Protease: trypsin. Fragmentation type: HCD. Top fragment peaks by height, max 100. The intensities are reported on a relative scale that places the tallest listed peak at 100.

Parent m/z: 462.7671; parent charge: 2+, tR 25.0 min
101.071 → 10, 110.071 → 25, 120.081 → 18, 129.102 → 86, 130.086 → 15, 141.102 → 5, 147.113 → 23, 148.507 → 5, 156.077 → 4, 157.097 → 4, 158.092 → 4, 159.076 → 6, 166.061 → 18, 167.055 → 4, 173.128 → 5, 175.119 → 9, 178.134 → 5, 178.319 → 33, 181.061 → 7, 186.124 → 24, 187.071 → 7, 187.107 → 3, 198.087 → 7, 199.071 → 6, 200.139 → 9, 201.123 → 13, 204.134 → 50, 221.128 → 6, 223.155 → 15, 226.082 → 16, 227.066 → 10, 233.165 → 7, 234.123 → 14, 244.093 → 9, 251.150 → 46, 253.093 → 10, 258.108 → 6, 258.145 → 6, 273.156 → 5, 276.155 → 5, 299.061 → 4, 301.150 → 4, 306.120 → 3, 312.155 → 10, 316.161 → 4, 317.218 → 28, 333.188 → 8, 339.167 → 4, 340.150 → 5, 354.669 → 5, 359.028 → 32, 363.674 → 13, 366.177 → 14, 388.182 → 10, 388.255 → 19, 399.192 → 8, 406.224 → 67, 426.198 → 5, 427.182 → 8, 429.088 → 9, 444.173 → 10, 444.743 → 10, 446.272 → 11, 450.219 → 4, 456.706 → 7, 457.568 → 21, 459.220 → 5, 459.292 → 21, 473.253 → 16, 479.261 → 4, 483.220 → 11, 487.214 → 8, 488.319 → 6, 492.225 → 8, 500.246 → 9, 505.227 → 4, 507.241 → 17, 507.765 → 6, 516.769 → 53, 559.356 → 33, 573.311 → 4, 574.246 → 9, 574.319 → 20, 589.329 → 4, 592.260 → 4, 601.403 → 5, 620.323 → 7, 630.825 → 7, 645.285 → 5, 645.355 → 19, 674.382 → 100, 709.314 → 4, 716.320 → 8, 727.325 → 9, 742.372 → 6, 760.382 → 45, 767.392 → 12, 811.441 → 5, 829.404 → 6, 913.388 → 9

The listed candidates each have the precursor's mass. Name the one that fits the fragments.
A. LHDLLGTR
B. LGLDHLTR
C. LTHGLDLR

(A)
Count of matched b and y ions: 10 for A, 3 for B and 3 for C.

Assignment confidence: 99%
Annotated peaks:
immonium H 110.07
y1-NH3 158.09
y1 175.12
a2 223.16
b2 251.15
y3-NH3 316.16
y3 333.19
b3 366.18
y7++ 406.22
y4 446.27
b4 479.26
y5 559.36
y6 674.38
y7 811.44
Further peaks fit a co-eluting peptide: QDISGKDADAALGK/3 at m/z 463.57, with y1 147.11, y2 204.13, b2 244.09, y3 317.22, y4 388.26, y5 459.29, y6 574.32, y7 645.36, y8 760.38